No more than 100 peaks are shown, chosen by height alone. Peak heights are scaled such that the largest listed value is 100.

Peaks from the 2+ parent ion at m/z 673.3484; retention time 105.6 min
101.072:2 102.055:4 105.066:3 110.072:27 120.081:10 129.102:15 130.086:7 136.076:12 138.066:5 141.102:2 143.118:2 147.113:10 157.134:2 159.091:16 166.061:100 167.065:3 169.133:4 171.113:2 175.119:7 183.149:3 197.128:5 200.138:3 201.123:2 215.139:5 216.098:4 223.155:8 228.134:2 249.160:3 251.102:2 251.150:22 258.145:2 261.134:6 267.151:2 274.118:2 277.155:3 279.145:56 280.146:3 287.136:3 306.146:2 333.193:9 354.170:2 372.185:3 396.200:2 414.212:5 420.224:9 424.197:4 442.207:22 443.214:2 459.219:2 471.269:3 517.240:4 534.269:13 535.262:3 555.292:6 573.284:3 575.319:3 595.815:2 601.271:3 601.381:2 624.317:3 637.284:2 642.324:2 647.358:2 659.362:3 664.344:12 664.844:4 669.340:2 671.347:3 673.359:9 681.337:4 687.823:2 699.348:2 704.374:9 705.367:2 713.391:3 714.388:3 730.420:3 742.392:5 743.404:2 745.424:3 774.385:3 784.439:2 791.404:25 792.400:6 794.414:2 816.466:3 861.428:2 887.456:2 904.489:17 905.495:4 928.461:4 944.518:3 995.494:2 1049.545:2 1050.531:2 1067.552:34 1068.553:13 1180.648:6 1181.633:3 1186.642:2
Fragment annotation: y1 +K 147.11, y2 +W 333.19, y3 +S 420.22, y4 +N 534.27, y5 +I 647.36, y6 +G 704.37, y7 +S 791.40, y8 +L 904.49, y9 +Y 1067.55, y10 +I 1180.65, b1 +(fo)-H 166.06, b2 +I 279.15, b3 +Y 442.21, b4 +L 555.29, b5 +S 642.32, b6 +G 699.35, y1-H2O 129.10, y1-NH3 130.09, y4-NH3 517.24, y7-NH3 774.39, y8-NH3 887.46, y9-H2O 1049.55, y9-NH3 1050.53, b2-H2O 261.13, b3-H2O 424.20, b5-H2O 624.32, b6-H2O 681.34, b7-H2O 794.41, b9-H2O 995.49, a1 138.07, a2 251.15, a3 414.21, a6 671.35, precursor-H2O^2+ 664.34, internal-GI-CO 143.12, internal-GI 171.11, internal-IN-CO 200.14, internal-LS 201.12, internal-IN 228.13, internal-IY-CO 249.16, internal-LSG 258.15, internal-SW 274.12, internal-IY 277.16, internal-SGIN 372.19, immonium H 110.07, immonium Y 136.08, immonium W 159.09, b1 isotope 167.07, b2 isotope 280.15, b3 isotope 443.21, precursor-H2O^2+ isotope 664.84, y8 isotope 905.50, y9 isotope 1068.55
Peptide: (fo)-HIYLSGINSWK
Reliability: highly likely
Modified residues: formylation on the N-terminus; Precursor mass error: -0.3 ppm; Intensity explained: 77%; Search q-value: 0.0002; Source protein: Carnitine O-palmitoyltransferase 1, muscle isoform (Cpt1b, Q924X2); Residues: 30-40; Residues whose order the peaks leave open: none

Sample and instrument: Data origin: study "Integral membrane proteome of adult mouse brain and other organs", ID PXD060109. Biological source: Mus musculus. Sample details: genotype: wild type; material: skeletal muscle; extract: integral membrane fraction (carbonate-extracted); time: adult. Protease: trypsin.